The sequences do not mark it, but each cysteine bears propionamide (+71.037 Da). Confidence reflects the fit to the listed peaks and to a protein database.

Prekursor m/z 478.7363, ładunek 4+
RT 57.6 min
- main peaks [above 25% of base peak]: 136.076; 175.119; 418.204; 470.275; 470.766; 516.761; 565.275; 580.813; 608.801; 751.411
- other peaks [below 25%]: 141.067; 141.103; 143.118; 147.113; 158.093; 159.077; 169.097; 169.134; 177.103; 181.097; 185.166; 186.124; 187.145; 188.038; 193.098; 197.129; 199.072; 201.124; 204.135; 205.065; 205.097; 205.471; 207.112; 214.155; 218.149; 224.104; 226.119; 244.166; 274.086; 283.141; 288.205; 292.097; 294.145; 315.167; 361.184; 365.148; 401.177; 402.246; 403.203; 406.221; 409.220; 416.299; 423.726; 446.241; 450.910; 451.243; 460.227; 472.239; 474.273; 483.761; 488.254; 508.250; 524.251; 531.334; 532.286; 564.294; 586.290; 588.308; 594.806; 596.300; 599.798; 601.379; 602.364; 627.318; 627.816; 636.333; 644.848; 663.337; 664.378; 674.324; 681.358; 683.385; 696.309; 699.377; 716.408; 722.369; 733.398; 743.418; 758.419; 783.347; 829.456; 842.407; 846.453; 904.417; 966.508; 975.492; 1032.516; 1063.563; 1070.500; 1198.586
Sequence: KSDRPVYEGPSMFGGER
Assignment confidence: probable
Also possible: none
Modifications: none; Chemical formula: C82H126N24O27S; Precursor error: +11.3 ppm; Matched intensity: 39%; Cleavages seen: 10 of 16; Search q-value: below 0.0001; Source protein: YLP motif-containing protein 1 (YLPM1, P49750); Protein positions: 1769-1785; Order taken from the database: K1-V6, G15-E16
Peak annotations:
175.119 y1
361.184 y3
181.097 y3^2
418.204 y4
565.275 y5
283.141 y5^2
696.309 y6
783.347 y7
683.385 b6
846.453 b7
423.726 b7^2
975.492 b8
488.254 b8^2
1032.516 b9
516.761 b9^2
608.801 b11^2
674.324 b12^2
158.093 y1-NH3
401.177 y4-NH3
508.250 b9-NH3^2
1198.586 b11-H2O
599.798 b11-H2O^2
136.076 imm Y

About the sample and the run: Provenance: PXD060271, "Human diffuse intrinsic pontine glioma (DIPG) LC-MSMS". The sample analysed here came from Homo sapiens. The protease used was trypsin. Data were collected with HCD fragmentation on Q Exactive HF.